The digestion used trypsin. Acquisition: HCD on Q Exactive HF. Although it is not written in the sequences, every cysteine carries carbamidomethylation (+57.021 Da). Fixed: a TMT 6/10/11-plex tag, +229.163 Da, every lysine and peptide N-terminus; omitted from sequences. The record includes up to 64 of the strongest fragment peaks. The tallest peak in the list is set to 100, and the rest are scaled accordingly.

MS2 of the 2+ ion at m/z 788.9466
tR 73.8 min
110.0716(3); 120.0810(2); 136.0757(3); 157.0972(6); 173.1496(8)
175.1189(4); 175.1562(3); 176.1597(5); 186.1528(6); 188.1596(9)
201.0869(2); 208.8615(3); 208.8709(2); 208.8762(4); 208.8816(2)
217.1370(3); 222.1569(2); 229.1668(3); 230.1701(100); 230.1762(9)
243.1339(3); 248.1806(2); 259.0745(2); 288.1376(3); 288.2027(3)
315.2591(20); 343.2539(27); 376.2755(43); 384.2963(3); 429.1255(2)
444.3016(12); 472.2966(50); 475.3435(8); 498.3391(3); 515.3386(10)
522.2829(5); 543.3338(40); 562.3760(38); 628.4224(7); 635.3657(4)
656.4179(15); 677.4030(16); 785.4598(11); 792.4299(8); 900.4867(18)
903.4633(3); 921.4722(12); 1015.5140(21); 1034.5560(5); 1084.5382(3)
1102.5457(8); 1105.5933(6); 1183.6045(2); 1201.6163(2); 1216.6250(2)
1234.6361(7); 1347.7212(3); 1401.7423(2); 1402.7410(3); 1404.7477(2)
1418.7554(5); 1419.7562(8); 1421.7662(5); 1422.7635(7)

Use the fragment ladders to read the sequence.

Precursor m/z 788.9466 at 2+ works out to 1575.879 Da neutral mass.

y series, C-terminal end first, starting from the mass of water plus a proton (19.018):
y1 376.2755: +357.2577 = K(+229.16)
y2 475.3435: +99.0680 = V
y3 562.3760: +87.0325 = S
y4 677.4030: +115.0270 = D
y5 792.4299: +115.0269 = D
y6 921.4722: +129.0423 = E
y7 1034.5560: +113.0838 = L/I
y8 1105.5933: +71.0373 = A
y9 1234.6361: +129.0428 = E
Going from the last y ion to the whole peptide (MH+): 342.25 = L/I with the terminal +229.16

b series, N-terminal residue first, counted from a proton (1.007):
b1 343.2539: +342.2466 = L/I with the terminal +229.16
b2 472.2966: +129.0427 = E
b3 543.3338: +71.0372 = A
b4 656.4179: +113.0841 = L/I
b5 785.4598: +129.0419 = E
b6 900.4867: +115.0269 = D
b7 1015.5140: +115.0273 = D
b8 1102.5457: +87.0317 = S
b9 1201.6163: +99.0706 = V
From the final b ion to the whole peptide (MH+ minus water): 357.26 = K(+229.16)

Peptide matched to the spectrum: LEAIEDDSVK, computed mass 1575.876 Da. The mass differences alone cannot distinguish L from I.

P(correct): 99%
Peak annotations: 201.0869 EA internal | 230.1701 tag ion | 243.1339 IE internal | 315.2591 a1 | 343.2539 b1 | 376.2755 y1 | 444.3016 a2 | 472.2966 b2 | 475.3435 y2 | 515.3386 a3 | 543.3338 b3 | 562.3760 y3 | 628.4224 a4 | 656.4179 b4 | 677.4030 y4 | 785.4598 b5 | 792.4299 y5 | 900.4867 b6 | 903.4633 y6-H2O | 921.4722 y6 | 1015.5140 b7 | 1034.5560 y7 | 1084.5382 b8-H2O | 1102.5457 b8 | 1105.5933 y8 | 1183.6045 b9-H2O | 1201.6163 b9 | 1216.6250 y9-H2O | 1234.6361 y9